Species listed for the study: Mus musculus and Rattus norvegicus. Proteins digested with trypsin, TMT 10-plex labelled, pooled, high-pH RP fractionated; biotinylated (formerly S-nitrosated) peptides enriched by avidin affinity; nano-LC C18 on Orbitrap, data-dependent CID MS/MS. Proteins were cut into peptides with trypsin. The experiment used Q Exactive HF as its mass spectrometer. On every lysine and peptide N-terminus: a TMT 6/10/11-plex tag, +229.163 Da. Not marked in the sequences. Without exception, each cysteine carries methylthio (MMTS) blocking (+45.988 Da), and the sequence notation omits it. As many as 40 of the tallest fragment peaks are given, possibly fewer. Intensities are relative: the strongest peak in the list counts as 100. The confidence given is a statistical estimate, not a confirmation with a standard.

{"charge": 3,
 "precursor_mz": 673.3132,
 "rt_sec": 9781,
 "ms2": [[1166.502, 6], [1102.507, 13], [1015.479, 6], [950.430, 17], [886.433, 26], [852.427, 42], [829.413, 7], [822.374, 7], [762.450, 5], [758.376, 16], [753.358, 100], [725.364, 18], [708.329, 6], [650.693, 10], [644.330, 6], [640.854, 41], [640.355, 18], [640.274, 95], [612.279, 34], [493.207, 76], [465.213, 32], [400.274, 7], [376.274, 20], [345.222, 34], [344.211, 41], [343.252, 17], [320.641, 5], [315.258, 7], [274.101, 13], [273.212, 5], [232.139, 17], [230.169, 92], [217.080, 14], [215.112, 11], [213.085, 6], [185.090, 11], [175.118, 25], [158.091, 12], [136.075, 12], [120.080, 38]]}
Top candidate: NCFIVSEGANTM(+15.99)DIGR (confidence 99%)
Mods: oxidation on M12
Formula: C80[13C]4H137N22[15N]O28S3
Mass error: -4.6 ppm
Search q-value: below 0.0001
Protein match: 2-hydroxyacyl-CoA lyase 1 (Hacl1, Q8CHM7)
Protein positions: 394-409
Organism: Rattus norvegicus
Residues the ladder does not order: S6-E7, G8-A9, T11-D13
Explained peaks:
120.080  imm(F)
158.091  y1-17
175.118  y1
215.112  y2-17
217.080  int. SE
230.169  tag ion
232.139  y2
274.101  int. SEG
344.211  b1
345.222  y3
465.213  a2
493.207  b2
612.279  a3
640.274  b3
644.330  y6-64
708.329  y6
725.364  a4
753.358  b4
758.376  y7-64
822.374  y7
829.413  y8-64
852.427  b5
886.433  y9-64
950.430  y9
1015.479  y10-64
1102.507  y11-64
1166.502  y11